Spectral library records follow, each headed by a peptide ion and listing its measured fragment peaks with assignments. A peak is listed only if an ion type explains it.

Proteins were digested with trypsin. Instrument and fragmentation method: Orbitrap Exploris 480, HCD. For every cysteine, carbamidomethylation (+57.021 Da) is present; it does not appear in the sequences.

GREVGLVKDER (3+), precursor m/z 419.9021
Masse 112.087 Int. 10 = R-17 immonium / Masse 158.092 Int. 14 = y1-17 / Masse 175.119 Int. 97 = y1 / Masse 265.633 Int. 12 = y4-17^2+
Masse 286.152 Int. 9 = y2-18 / Masse 304.162 Int. 100 = y2 / Masse 499.262 Int. 68 = b5 / Masse 547.283 Int. 65 = y4
Masse 584.351 Int. 50 = a6 / Masse 612.346 Int. 82 = b6 / Masse 646.354 Int. 18 = y5 / Masse 683.420 Int. 26 = a7
Masse 711.419 Int. 16 = b7
ID confidence: 99%

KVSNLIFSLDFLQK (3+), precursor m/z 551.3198
Masse 120.081 Int. 100 = F immonium / Masse 129.102 Int. 34 = y1-18 / Masse 130.086 Int. 10 = y1-17 / Masse 147.113 Int. 17 = y1
Masse 211.144 Int. 6 = b2-17 / Masse 257.162 Int. 5 = y2-18 / Masse 258.146 Int. 8 = y2-17 / Masse 275.172 Int. 7 = y2
Masse 315.166 Int. 5 = internal-SNL / Masse 388.255 Int. 5 = y3 / Masse 412.220 Int. 6 = b4-17 / Masse 429.246 Int. 6 = b4
Masse 463.218 Int. 4 = internal-FSLD / Masse 514.335 Int. 7 = a5 / Masse 525.304 Int. 10 = b5-17 / Masse 535.325 Int. 6 = y4
Masse 542.330 Int. 24 = b5 / Masse 650.352 Int. 11 = y5 / Masse 655.415 Int. 10 = b6 / Masse 763.434 Int. 6 = y6
Masse 850.467 Int. 13 = y7 / Masse 997.534 Int. 11 = y8
ID confidence: 99%